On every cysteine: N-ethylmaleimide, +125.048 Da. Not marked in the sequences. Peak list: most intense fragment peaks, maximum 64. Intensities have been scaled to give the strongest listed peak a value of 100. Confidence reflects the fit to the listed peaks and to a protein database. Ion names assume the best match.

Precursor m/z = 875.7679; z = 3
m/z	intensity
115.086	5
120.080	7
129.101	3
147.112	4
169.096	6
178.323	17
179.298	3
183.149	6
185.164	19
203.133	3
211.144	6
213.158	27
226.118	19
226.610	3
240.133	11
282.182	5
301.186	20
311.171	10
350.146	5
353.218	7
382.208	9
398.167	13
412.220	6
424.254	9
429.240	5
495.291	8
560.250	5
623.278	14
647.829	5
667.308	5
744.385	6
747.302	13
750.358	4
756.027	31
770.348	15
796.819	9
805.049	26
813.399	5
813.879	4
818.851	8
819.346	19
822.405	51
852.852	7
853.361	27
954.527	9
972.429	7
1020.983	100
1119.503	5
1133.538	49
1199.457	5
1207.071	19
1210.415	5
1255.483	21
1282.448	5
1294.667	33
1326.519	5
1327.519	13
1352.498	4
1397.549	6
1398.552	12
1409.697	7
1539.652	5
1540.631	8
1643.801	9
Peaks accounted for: 147.112 is y1 +K | 301.186 is y3 +PG | 429.240 is y4 +Q | 744.385 is y7 +SLD | 954.527 is y9 +PL | 1294.667 is y12 +PEN | 647.829 is y12^2 | 1409.697 is y13 +D | 1643.801 is y15 +PH | 822.405 is y15^2 | 1020.983 is y19^2 | 1133.538 is y21^2 +PQ | 756.027 is y21^3 | 1207.071 is y22^2 +F | 805.049 is y22^3 | 213.158 is b2 +VI | 129.101 is y1-H2O | 412.220 is y4-NH3 | 813.399 is y15-H2O^2 | 813.879 is y15-NH3^2 | 185.164 is a2 | 183.149 is PL-CO internal | 211.144 is PL internal | 226.118 is PQ internal | 350.146 is DPH internal | 398.167 is PGQD internal | 623.278 is PQPGQD internal | 120.080 is immonium F
Rank 1: VIFPQPGQDPHDPENPLSLDQPGK (good, 90%)
Mods: none; Elemental formula: C117H177N31O38; Backbone bonds with an ion: 11 of 23; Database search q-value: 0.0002

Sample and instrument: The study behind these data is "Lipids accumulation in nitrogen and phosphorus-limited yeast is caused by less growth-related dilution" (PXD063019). Species listed for the study: Yarrowia lipolytica and Rhodotorula toruloides. The sample: strain: IFO0880; material: cells; method: label-free data-dependent acquisition, Orbitrap Fusion Lumos. The protein sample was treated with trypsin for digestion. Fragmented by HCD.